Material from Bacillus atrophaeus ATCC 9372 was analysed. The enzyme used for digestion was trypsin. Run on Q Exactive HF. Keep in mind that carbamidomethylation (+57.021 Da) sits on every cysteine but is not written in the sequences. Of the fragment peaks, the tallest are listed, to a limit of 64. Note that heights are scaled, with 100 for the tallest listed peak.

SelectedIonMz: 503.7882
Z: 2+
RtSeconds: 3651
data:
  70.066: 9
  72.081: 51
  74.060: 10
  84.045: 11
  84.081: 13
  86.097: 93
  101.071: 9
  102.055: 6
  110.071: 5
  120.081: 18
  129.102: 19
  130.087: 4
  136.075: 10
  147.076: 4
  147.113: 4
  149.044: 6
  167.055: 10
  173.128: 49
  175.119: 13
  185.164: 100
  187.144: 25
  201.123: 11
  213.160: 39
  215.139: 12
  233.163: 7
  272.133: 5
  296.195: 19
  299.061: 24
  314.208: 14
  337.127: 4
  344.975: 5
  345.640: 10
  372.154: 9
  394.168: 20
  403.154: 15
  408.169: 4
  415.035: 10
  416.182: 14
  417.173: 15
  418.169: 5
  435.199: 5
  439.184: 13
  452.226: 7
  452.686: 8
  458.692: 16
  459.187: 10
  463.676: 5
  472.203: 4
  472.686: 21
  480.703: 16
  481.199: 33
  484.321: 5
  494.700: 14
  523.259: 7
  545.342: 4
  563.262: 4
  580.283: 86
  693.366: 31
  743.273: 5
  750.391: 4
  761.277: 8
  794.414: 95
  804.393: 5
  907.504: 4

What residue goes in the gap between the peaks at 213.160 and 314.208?
Gap of 101.048 observed, consistent with residue mass 101.048 for threonine (T).

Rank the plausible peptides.
VITLGAYNR - 0.99

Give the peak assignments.
imm(V) = 72.081 | imm(T) = 74.060 | imm(L/I) = 86.097 | imm(Y) = 136.075 | y1 = 175.119 | a2 = 185.164 | int(IT-CO) = 187.144 | b2 = 213.160 | int(IT) = 215.139 | y2-NH3 = 272.133 | b3-H2O = 296.195 | b3 = 314.208 | y3-NH3 = 435.199 | y3 = 452.226 | y4 = 523.259 | y5-NH3 = 563.262 | y5 = 580.283 | y6 = 693.366 | y7 = 794.414 | y8 = 907.504

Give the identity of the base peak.
m/z 185.164 is due to a2, that is, the first 2 residues (VI), charge 1+, minus CO.